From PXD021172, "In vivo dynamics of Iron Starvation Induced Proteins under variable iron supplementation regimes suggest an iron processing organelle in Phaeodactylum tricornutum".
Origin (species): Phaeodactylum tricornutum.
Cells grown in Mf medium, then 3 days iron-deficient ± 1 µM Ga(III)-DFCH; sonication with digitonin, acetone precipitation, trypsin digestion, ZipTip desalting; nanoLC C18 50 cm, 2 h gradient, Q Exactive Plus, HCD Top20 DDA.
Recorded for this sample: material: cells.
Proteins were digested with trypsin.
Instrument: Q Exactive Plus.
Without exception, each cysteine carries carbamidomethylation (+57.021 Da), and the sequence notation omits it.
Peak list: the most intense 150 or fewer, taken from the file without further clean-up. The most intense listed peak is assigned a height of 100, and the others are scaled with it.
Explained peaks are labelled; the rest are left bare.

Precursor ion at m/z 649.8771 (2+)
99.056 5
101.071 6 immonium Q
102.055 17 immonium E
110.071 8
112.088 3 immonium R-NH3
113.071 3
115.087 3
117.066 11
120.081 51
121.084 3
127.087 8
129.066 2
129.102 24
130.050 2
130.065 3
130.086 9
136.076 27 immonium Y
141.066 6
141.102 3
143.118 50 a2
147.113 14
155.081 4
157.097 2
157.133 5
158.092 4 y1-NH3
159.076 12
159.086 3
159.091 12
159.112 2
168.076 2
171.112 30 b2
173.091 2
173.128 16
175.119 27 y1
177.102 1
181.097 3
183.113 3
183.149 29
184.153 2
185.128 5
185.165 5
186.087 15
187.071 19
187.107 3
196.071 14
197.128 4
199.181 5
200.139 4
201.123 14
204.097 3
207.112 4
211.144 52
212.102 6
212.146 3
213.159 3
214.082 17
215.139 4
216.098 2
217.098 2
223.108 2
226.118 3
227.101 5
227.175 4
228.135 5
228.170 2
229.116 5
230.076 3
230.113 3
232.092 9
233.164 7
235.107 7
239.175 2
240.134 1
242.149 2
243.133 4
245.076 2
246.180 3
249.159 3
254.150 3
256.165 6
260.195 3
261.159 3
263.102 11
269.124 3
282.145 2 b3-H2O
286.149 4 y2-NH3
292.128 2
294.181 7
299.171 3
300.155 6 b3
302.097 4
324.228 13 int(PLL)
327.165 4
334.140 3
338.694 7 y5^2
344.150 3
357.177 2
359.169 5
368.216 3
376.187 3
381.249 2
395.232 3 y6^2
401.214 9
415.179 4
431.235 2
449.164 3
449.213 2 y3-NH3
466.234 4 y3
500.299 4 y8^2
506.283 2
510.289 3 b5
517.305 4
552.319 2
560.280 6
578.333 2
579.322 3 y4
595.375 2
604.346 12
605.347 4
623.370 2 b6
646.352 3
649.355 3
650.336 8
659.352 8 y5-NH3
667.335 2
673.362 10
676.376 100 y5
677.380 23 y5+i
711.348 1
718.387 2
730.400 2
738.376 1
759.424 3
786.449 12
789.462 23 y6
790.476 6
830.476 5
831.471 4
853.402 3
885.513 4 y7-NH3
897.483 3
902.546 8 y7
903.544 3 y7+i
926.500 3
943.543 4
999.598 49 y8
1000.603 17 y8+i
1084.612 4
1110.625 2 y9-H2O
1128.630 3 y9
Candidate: GLEPLLPIYQR (99%)
Modified residues: none | Chemical formula: C61H99N15O16 | Calculated mass: 1297.7394 Da | Precursor error: +0.2 ppm | Explained intensity: 39% | Backbone bonds with an ion: 8 of 10 | Protein match: TOG domain-containing protein (PHATRDRAFT_49748, B7GBS0) | Location: 2436-2446 | Taxon: Phaeodactylum tricornutum